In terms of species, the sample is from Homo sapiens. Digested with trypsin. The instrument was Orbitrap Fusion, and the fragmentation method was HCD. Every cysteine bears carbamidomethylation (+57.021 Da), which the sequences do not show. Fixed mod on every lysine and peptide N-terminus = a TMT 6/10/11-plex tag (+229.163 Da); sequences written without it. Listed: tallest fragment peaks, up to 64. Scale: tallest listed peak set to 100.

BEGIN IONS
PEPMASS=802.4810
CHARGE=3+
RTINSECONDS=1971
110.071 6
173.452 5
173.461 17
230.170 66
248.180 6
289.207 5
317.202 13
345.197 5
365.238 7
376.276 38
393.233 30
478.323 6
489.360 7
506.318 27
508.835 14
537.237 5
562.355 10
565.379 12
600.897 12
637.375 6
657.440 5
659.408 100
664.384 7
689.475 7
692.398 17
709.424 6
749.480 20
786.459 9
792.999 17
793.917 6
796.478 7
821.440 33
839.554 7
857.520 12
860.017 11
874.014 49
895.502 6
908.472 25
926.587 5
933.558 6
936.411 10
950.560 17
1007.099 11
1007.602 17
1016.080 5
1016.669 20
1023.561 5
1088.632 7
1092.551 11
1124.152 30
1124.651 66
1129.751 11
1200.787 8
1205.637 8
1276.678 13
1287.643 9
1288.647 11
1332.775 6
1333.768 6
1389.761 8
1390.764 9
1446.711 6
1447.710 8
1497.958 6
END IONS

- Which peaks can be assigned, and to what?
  {"y1 +K": 376.276, "y2 +W": 562.355, "y3 +P": 659.408, "y4 +K": 1016.669, "y4^2+": 508.835, "y5 +I": 1129.751, "y5^2+": 565.379, "y6 +A": 1200.787, "y6^2+": 600.897, "y7^2+ +L": 657.440, "y9 +PS": 1497.958, "y9^2+": 749.480, "y10^2+ +S": 792.999, "y11^2+ +E": 857.520, "y12^2+ +W": 950.560, "y13^2+ +L": 1007.099, "b1 +Y": 393.233, "b2 +L": 506.318, "b3 +W": 692.398, "b4 +E": 821.440, "b5 +S": 908.472, "b7 +PS": 1092.551, "b8 +L": 1205.637, "b9 +A": 1276.678, "b10 +I": 1389.761, "b11^2+ +K": 874.014, "a1": 365.238, "a2": 478.323, "precursor-H2O^3+": 796.478, "internal-PSLAIK": 839.554, "intact tag": 230.170, "y13^2+ 13C": 1007.602, "b10 13C": 1390.764}

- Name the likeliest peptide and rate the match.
  YLWESPSLAIKPWK - very strong, 99%